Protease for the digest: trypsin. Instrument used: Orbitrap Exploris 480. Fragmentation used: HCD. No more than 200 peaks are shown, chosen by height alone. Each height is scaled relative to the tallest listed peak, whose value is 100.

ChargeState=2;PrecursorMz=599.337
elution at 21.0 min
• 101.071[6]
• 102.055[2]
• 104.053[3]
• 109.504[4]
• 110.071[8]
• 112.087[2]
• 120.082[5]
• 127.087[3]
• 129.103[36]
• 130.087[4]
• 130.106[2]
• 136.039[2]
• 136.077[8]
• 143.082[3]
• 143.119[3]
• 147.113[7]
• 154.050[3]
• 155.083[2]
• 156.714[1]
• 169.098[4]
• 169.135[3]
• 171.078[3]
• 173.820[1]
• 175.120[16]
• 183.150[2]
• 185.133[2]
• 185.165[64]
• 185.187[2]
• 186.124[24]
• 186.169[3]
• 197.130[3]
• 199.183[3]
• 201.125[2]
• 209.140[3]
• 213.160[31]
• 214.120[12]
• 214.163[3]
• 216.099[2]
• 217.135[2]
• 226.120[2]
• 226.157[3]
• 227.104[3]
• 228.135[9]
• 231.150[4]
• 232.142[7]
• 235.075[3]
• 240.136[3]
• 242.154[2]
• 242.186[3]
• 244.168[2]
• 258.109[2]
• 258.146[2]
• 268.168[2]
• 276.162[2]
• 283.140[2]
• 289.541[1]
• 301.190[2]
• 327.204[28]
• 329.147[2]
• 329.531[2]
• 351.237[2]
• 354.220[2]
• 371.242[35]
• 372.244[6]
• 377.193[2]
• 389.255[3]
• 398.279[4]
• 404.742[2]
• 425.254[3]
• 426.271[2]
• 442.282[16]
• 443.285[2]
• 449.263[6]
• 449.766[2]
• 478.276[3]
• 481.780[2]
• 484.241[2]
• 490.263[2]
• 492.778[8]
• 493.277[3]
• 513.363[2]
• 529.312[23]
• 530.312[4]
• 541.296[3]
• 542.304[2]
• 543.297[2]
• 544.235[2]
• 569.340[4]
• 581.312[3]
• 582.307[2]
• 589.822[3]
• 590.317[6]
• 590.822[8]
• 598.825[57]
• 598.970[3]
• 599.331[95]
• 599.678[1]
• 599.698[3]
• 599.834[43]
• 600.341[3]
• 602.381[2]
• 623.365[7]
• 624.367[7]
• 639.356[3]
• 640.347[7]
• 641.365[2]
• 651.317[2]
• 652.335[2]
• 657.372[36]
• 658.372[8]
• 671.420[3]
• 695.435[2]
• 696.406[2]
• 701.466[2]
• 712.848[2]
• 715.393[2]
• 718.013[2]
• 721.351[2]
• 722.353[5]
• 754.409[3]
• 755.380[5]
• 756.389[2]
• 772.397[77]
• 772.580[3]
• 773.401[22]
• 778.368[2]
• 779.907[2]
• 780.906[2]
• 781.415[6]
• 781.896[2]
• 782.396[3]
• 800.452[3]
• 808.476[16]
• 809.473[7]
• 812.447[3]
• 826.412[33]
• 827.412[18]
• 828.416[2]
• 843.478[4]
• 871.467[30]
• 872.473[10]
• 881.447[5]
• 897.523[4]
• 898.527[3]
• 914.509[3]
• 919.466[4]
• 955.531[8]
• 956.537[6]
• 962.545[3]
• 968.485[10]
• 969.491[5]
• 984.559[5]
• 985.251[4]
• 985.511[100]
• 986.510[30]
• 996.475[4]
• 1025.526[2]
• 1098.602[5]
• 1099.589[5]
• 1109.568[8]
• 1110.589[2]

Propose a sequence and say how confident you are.
VINVDQSPIGR
Match confidence: 99%
Competing matches: n/a

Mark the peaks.
- y9+, 985.511
- y7+, 772.397
- a2+, 185.165
- y6+, 657.372
- b2+, 213.160
- y9+ isotope, 986.510
- y8+, 871.467
- b3+, 327.204
- int NV-CO, 186.124
- y5+, 529.312
- y7+ isotope, 773.401
- y1+, 175.120
- y4+, 442.282
- int NV, 214.120
- y8+ isotope, 872.473
- y9-NH3+, 968.485
- int IN, 228.135
- y6+ isotope, 658.372
- parent-NH3++, 590.822
- y6-NH3+, 640.347
- y2+, 232.142
- imm(Q), 101.071
- y10+, 1098.602
- y9-NH3+ isotope, 969.491
- a4+, 398.279
- y5+ isotope, 530.312
- y6-H2O+, 639.356
- a2+ isotope, 186.169
- b2+ isotope, 214.163
- y4-NH3+, 425.254
- b5+, 541.296
- y4+ isotope, 443.285
- b4+, 426.271
- imm(R-NH3), 112.087
- b6-NH3+, 652.335
- int NVD, 329.147
- int QS, 216.099
- int PIG, 268.168